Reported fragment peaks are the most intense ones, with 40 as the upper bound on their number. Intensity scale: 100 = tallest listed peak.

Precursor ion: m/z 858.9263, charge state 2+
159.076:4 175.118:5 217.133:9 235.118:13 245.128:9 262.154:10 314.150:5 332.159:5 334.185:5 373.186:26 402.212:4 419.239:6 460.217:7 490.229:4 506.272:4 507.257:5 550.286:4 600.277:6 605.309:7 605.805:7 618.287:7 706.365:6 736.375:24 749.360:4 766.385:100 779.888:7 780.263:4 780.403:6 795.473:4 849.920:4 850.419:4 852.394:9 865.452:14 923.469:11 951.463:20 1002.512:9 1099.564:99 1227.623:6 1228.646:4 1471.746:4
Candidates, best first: {"SASPFQPHVPYSPFR": "99%"}
Mods: none; Calculated monoisotopic mass: 1715.8420 Da; Precursor error: -2.3 ppm; Explained intensity: 93%; Taxon: Homo sapiens; Observed mass: 1715.838 Da; Order taken from the database: S1-A2, P4-F5, P10-Y11, P13-F14
Labelled peaks:
- y6+, 766.385
- y9+, 1099.564
- int. PFQ, 373.186
- y12++, 736.375
- b9+, 951.463
- y7+, 865.452
- int. PH, 235.118
- a9+, 923.469
- b8+, 852.394
- y8+, 1002.512
- int. PF, 245.128
- int. PF-CO, 217.133
- y13++, 779.888
- b6+, 618.287
- y10-NH3++, 605.805
- int. SPFQ, 460.217
- y10-H2O++, 605.309
- y3+, 419.239
- y10+, 1227.623
- b6-H2O+, 600.277
- int. PFQPHV, 706.365
- y1+, 175.118
- int. SPF-H2O, 314.150
- int. PHV, 334.185
- int. SPF, 332.159
- b5+, 490.229
- prec-NH3++, 850.419
- y6-NH3+, 749.360
- y12+, 1471.746
- y4+, 506.272
- b2+, 159.076
- y9++, 550.286
- prec-H2O++, 849.920
- y3-NH3+, 402.212

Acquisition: Species: Homo sapiens. The data were collected using HCD fragmentation.